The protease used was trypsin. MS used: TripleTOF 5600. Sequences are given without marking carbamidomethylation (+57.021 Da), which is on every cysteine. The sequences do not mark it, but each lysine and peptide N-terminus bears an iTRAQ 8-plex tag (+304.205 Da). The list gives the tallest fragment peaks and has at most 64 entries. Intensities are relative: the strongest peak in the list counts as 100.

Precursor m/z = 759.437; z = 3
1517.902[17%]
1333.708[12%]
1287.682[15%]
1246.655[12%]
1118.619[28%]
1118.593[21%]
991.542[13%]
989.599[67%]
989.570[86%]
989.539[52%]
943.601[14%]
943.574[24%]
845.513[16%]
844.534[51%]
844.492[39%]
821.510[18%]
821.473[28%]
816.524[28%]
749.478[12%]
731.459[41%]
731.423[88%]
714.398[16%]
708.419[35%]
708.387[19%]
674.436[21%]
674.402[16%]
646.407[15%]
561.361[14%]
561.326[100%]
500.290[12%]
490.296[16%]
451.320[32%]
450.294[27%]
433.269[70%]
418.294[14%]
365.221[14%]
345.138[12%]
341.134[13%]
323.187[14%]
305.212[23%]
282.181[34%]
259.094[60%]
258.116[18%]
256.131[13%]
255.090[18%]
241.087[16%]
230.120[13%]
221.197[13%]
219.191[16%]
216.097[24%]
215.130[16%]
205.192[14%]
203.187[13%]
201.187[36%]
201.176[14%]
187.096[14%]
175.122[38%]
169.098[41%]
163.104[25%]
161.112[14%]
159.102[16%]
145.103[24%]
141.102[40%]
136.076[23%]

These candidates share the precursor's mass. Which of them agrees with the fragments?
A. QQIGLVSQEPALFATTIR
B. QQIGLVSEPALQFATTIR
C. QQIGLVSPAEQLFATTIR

The answer is QQIGLVSQEPALFATTIR, option A.

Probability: 0.99
Fragment matches: 561.326: b2, 731.423: b4, 989.570: y9, 433.269: b1, 844.534: b5, 175.122: y1, 282.181: int(PAL), 821.473: y7, 1118.619: y10, 816.524: a5, 305.212: tag ion, 708.387: y13-NH3^2+, 490.296: y4, 674.402: b3, 714.398: b4-NH3, 646.407: a3, 943.601: b6, 1333.708: y12, 345.138: int(SQE), 1246.655: y11